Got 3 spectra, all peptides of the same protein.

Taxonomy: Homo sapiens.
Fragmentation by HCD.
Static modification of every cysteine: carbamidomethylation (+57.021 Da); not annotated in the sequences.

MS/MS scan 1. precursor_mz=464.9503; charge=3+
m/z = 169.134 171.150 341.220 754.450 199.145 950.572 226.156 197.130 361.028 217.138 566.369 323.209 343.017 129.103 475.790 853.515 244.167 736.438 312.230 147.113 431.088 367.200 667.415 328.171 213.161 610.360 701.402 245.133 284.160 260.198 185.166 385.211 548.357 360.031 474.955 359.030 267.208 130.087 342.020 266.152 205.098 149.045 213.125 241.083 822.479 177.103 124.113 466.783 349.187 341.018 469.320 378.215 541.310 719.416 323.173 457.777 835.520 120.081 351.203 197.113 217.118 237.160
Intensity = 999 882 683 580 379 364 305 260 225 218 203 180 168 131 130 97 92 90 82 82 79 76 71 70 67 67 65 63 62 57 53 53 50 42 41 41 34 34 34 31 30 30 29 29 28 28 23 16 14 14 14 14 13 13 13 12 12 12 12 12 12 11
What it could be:
1. VVLMPVSTPKPPK: 0.99
Peaks accounted for: y1 147.11 | y2 244.17 | y3 341.22 | y4 469.32 | y5 566.37 | y6 667.42 | y7 754.45 | y8 853.52 | y9 950.57 | y9^2 475.79 | y10^2 541.31 | b2 199.15 | b3 312.23 | y1-H2O 129.10 | y1-NH3 130.09 | y2-H2O 226.16 | y3-H2O 323.21 | y7-H2O 736.44 | y9-H2O^2 466.78 | a2 171.15 | PV-CO internal 169.13 | VL-CO internal 185.17 | PV internal 197.13 | VL internal 213.16 | LM-CO internal 217.14 | LM internal 245.13 | PVS-H2O internal 266.15 | PVS internal 284.16 | MPV internal 328.17 | PVST internal 385.21 | PVSTPK internal 610.36

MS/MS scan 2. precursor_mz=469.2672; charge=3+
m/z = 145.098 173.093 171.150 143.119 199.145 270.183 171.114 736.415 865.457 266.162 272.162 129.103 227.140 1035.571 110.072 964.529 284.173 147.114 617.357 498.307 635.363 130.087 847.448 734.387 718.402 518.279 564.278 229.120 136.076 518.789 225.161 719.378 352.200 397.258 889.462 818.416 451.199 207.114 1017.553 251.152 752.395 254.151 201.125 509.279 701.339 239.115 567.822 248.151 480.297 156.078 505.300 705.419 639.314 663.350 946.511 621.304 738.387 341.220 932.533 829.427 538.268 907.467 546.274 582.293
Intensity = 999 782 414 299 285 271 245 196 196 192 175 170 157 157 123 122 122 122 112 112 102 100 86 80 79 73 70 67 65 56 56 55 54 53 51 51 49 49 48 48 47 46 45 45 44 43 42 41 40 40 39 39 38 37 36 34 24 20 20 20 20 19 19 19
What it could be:
1. TAVVAVETHTIHK: 0.99
Peaks accounted for: y1 147.11 | y2 284.17 | y3 397.26 | y4 498.31 | y5 635.36 | y6 736.42 | y7 865.46 | y8 964.53 | y9 1035.57 | y10^2 567.82 | y11^2 617.36 | b2 173.09 | b3 272.16 | y1-H2O 129.10 | y1-NH3 130.09 | y2-H2O 266.16 | y4-H2O 480.30 | y6-H2O 718.40 | y7-H2O 847.45 | y8-H2O 946.51 | y9-H2O 1017.55 | y9-H2O^2 509.28 | b3-H2O 254.15 | a2 145.10 | AV-CO internal 143.12 | AV internal 171.11 | VV-CO internal 171.15 | VV internal 199.15 | VE-CO internal 201.13 | VE internal 229.12 | TH internal 239.12 | IH internal 251.15 | AVV internal 270.18 | AVVA internal 341.22 | HTI internal 352.20 | Imm-H 110.07

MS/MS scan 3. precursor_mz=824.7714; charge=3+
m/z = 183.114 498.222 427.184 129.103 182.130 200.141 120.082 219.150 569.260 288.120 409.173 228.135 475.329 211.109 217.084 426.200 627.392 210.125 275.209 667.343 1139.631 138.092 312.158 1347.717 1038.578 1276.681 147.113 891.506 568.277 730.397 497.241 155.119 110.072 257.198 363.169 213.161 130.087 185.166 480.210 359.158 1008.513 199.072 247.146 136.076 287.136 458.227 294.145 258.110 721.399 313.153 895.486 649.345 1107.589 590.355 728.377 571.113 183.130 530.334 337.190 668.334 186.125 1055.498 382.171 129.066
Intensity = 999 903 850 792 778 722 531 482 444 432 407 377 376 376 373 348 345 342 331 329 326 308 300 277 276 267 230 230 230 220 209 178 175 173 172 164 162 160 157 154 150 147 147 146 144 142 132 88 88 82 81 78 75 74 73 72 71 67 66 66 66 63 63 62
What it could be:
1. QVTDAAVLNNVAHTFGLMDTVKK: 0.99
Peaks accounted for: y1 147.11 | y2 275.21 | y4 475.33 | y5 590.36 | y6 721.40 | y8 891.51 | y9 1038.58 | y10 1139.63 | y11 1276.68 | y12 1347.72 | b2 228.14 | b13^2 667.34 | y1-H2O 129.10 | y1-NH3 130.09 | y2-H2O 257.20 | b2-H2O 210.13 | b2-NH3 211.11 | b3-NH3 312.16 | b4-H2O 426.20 | b4-NH3 427.18 | b5-H2O 497.24 | b5-NH3 498.22 | b6-H2O 568.28 | b6-NH3 569.26 | b7-NH3 668.33 | b10-H2O 1008.51 | b11-H2O 1107.59 | a2 200.14 | VL-CO internal 185.17 | TD-H2O internal 199.07 | VL internal 213.16 | TD internal 217.08 | DAA internal 258.11 | TDA internal 288.12 | TDAA internal 359.16 | Imm-H 110.07 | Imm-F 120.08

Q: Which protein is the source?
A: Glucocorticoid modulatory element-binding protein 1 (GMEB1, Q9Y692).

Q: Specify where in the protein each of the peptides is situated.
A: TAVVAVETHTIHK (63-75), QVTDAAVLNNVAHTFGLMDTVKK (297-319), VVLMPVSTPKPPK (366-378).

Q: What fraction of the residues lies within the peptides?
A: 49/573 residues (9%).